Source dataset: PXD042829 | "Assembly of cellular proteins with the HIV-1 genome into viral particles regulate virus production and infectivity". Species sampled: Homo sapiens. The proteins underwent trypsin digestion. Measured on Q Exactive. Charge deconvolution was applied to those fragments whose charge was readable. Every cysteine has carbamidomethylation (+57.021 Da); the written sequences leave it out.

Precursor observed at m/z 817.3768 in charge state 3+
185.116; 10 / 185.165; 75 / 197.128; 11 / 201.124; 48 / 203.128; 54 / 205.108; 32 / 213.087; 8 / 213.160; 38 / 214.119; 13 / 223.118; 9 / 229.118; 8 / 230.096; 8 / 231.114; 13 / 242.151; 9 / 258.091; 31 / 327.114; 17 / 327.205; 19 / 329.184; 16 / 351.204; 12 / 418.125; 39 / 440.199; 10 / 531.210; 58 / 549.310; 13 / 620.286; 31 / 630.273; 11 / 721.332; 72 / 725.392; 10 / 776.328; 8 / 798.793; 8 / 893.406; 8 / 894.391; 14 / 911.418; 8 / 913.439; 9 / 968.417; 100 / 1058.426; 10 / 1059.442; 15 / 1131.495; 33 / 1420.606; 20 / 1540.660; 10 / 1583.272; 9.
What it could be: {"LVTSPCCIVTSTYGW[+3.9949]TANMER": 0.40}
Fragment annotation:
y8+	968.42
a2+	185.17
y6+	721.33
PCCI internal	531.21
VT internal	201.12
PCC internal	418.13
b2+	213.16
y9+	1131.50
PC internal	258.09
y5+	620.29
y12+	1420.61
y7-NH3+	894.39
PCCIV internal	630.27
b8-H2O+	913.44
y7-H2O+	893.41
y7+	911.42
PC-CO internal	230.10